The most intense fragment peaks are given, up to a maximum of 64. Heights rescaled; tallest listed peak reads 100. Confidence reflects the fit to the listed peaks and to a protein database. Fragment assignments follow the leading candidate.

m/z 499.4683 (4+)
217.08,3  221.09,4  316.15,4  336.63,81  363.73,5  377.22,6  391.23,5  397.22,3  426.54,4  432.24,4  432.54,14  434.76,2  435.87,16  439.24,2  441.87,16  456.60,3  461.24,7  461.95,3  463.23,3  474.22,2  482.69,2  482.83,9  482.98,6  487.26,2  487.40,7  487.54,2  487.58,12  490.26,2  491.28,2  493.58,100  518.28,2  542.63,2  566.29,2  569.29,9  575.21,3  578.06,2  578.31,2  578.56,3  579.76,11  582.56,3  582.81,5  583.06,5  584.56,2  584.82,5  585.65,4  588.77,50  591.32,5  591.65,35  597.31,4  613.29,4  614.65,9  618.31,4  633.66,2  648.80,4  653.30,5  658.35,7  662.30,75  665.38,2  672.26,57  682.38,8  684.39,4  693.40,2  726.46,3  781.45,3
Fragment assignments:
575.21: y4
672.26: y5
336.63: y5^2
588.77: b11^2
662.30: b12^2
441.87: b12^3
474.22: b13^3
579.76: b11-H2O^2
653.30: b12-H2O^2
217.08: int DT
316.15: int VDT
432.24: int M[Oxidation]KR
Sequence: DAGM[Oxidation]KRADVDTFPC[Carbamidomethyl]C[Carbamidomethyl]VH
Estimated confidence: 60%
Neutral mass: 1993.844 Da

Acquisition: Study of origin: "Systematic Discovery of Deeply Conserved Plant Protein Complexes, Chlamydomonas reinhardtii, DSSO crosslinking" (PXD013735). Organism: Chlamydomonas reinhardtii. Recorded for this sample: run type: fraction series; strain: UTEX 90; material: whole-cell native extract; treatment: DSSO crosslinking (0.5 mM, 1 hour); extract: size exclusion chromatography fraction of native extract; fraction: SEC fraction 6. Proteolysis: chymotrypsin. Spectra from Orbitrap Fusion Lumos, fragmentation method CID.